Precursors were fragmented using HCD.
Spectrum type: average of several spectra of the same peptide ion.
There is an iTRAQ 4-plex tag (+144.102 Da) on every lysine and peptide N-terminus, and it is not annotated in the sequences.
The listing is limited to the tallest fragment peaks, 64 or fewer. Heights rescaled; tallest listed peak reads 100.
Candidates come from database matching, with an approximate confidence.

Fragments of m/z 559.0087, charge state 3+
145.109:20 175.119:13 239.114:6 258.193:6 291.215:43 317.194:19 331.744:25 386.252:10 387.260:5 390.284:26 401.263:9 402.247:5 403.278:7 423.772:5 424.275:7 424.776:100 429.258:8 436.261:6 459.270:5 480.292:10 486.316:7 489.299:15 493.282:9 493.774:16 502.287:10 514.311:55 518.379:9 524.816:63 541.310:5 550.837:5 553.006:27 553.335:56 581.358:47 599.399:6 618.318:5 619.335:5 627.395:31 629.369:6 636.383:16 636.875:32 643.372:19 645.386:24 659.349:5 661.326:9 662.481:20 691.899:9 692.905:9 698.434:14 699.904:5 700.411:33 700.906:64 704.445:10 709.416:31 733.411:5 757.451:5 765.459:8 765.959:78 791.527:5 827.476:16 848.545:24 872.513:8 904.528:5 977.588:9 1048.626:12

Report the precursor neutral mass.
Neutral mass: 1674.004 Da; formula: (m/z − 1.00728) × 3.

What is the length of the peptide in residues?
Peptide length = 11 residues.

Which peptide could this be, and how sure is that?
IQQIAEGEKVK
Reliability: confident

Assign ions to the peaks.
424.776: y5++, 700.906: y10-NH3++, 524.816: y7++, 553.335: precursor-NH3+++, 514.311: b3+, 581.358: y8++, 291.215: y1+, 700.411: y10-H2O++, 636.875: y9-NH3++, 627.395: b4+, 709.416: y10++, 553.006: precursor-H2O+++, 390.284: y2+, 331.744: y3++, 848.545: y5+, 645.386: y9++, 145.109: tag ion, 662.481: y3+, 643.372: b9++, 636.383: y9-H2O++, 827.476: b6+, 489.299: y6++, 698.434: b5+, 1048.626: y7+, 480.292: y6-H2O++, 386.252: b2+, 692.905: b10++, 977.588: y6+, 486.316: a3+, 258.193: b1+, 599.399: a4+, 387.260: y4-H2O++, 791.527: y4+, 459.270: int(GEK), 402.247: int(EK)

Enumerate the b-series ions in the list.
b1, b2, b3, b4, b5, b6, b9 and b10.

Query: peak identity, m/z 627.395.
The peak at m/z 627.395 is assigned to b4+, which represents the first 4 residues (IQQI), charge 1+.